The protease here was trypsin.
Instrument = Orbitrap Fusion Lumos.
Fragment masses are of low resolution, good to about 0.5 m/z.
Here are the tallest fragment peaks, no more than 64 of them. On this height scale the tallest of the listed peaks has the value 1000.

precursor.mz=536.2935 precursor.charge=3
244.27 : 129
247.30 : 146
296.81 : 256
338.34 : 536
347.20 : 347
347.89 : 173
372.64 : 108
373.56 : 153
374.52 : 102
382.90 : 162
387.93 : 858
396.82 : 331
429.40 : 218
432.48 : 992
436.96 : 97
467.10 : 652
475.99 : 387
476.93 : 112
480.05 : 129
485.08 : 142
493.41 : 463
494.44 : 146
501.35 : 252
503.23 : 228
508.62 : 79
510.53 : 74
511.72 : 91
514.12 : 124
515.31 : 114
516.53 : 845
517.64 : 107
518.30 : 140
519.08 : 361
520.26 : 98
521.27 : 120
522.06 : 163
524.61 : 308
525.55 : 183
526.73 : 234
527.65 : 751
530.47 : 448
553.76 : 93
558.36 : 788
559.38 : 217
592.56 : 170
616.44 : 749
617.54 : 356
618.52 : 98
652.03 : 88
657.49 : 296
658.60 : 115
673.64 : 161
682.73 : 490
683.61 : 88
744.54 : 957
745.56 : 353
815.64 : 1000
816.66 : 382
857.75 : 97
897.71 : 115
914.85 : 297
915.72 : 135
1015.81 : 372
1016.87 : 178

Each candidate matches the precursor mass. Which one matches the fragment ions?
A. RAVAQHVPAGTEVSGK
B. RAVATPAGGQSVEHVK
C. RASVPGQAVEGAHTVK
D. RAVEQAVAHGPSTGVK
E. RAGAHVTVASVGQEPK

E, RAGAHVTVASVGQEPK. Matching the b and y ions to the spectrum gives 5 for A, 1 for B, 4 for C, 3 for D and 23 for E.

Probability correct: 0.99
Fragment ions:
- y2, 244.27
- y4, 501.35
- y5, 558.36
- y6, 657.49
- y7, 744.54
- y8, 815.64
- y10, 1015.81
- y10^2+, 508.62
- b5, 493.41
- b5^2+, 247.30
- b6, 592.56
- b6^2+, 296.81
- b8^2+, 396.82
- b9^2+, 432.48
- b10^2+, 475.99
- b14^2+, 682.73
- b14-H2O^2+, 673.64
- precursor-H2O^3+, 530.47
- b5 13C, 494.44
- y5 13C, 559.38
- y6 13C, 658.60
- y7 13C, 745.56
- y8 13C, 816.66
- y10 13C, 1016.87